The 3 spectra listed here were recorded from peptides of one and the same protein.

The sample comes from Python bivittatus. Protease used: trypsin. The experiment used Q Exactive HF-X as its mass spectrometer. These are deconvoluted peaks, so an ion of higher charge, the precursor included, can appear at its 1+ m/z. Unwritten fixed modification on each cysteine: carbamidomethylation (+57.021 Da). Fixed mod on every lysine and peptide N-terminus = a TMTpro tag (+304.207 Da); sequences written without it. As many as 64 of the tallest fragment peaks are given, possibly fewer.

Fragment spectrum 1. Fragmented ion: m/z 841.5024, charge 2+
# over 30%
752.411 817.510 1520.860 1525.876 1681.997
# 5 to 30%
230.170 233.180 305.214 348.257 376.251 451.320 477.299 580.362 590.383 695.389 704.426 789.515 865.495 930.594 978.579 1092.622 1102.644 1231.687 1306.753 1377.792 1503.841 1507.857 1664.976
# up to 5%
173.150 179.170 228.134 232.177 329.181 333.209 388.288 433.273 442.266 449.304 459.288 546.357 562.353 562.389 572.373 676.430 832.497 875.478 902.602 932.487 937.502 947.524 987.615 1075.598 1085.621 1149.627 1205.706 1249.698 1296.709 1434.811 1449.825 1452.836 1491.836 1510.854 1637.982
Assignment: ATINLLGDEK
ID confidence: 99%
What each peak is: 228.134 -> internal IN, 305.214 -> intact tag, 329.181 -> internal TIN, 348.257 -> a1, 376.251 -> b1, 442.266 -> internal TINL, 449.304 -> a2, 451.320 -> y1, 459.288 -> b2-H2O, 477.299 -> b2, 562.353 -> y2-H2O, 562.389 -> a3, 572.373 -> b3-H2O, 580.362 -> y2, 590.383 -> b3, 676.430 -> a4, 695.389 -> y3, 704.426 -> b4, 752.411 -> y4, 789.515 -> a5, 817.510 -> b5, 832.497 -> prec-H2O 2+, 865.495 -> y5, 902.602 -> a6, 930.594 -> b6, 978.579 -> y6, 987.615 -> b7, 1075.598 -> y7-NH3, 1085.621 -> b8-NH3, 1092.622 -> y7, 1102.644 -> b8, 1205.706 -> y8, 1231.687 -> b9, 1306.753 -> y9, 1681.997 -> prec

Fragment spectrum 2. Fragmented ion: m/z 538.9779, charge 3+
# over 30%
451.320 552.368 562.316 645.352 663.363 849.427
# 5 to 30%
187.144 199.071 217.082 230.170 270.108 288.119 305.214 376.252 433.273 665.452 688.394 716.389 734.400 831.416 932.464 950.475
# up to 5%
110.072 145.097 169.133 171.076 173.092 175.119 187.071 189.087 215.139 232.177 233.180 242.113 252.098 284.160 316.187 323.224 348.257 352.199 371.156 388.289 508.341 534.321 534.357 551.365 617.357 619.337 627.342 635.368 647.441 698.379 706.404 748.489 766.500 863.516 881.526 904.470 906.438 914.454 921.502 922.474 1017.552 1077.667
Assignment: AGETADTITK
ID confidence: 99%
What each peak is: 145.097 -> internal TA-CO, 173.092 -> internal TA, 187.071 -> internal GE, 187.144 -> internal TI-CO, 189.087 -> internal DT-CO, 199.071 -> internal DT-H2O, 215.139 -> internal TI, 217.082 -> internal DT, 270.108 -> internal GET-H2O, 288.119 -> internal GET, 305.214 -> intact tag, 316.187 -> internal TIT, 348.257 -> a1, 376.252 -> b1, 433.273 -> b2, 451.320 -> y1, 534.321 -> a3, 534.357 -> y2-H2O, 552.368 -> y2, 562.316 -> b3, 635.368 -> a4, 645.352 -> b4-H2O, 647.441 -> y3-H2O, 663.363 -> b4, 665.452 -> y3, 706.404 -> a5, 716.389 -> b5-H2O, 734.400 -> b5, 748.489 -> y4-H2O, 766.500 -> y4, 831.416 -> b6-H2O, 849.427 -> b6, 863.516 -> y5-H2O, 881.526 -> y5, 922.474 -> a7, 932.464 -> b7-H2O, 950.475 -> b7

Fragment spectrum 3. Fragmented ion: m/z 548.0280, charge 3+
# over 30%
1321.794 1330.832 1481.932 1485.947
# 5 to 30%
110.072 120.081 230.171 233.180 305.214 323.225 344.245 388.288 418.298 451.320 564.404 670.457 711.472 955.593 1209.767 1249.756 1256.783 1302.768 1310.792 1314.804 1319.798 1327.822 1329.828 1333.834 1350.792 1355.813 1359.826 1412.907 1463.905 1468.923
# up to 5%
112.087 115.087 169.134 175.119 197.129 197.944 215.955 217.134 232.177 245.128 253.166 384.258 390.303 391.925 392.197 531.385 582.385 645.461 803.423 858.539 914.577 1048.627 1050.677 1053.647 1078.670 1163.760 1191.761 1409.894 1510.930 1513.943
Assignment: IIRPFFLK
ID confidence: 99%
What each peak is: 112.087 -> imm R-NH3, 120.081 -> imm F, 305.214 -> intact tag, 344.245 -> b3 2+, 384.258 -> b4-NH3 2+, 390.303 -> a1, 418.298 -> b1, 451.320 -> y1, 531.385 -> b2, 564.404 -> y2, 670.457 -> b3-NH3, 711.472 -> y3, 858.539 -> y4, 914.577 -> b5-NH3, 955.593 -> y5, 1050.677 -> a6, 1078.670 -> b6, 1163.760 -> a7, 1191.761 -> b7

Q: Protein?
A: Receptor expression-enhancing protein (REEP5, A0A9F2WBB8).

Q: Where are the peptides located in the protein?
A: IIRPFFLK (140-147), AGETADTITK (163-172), ATINLLGDEK (177-186).

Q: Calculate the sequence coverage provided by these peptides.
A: Coverage: 28 of 189 residues, 15%.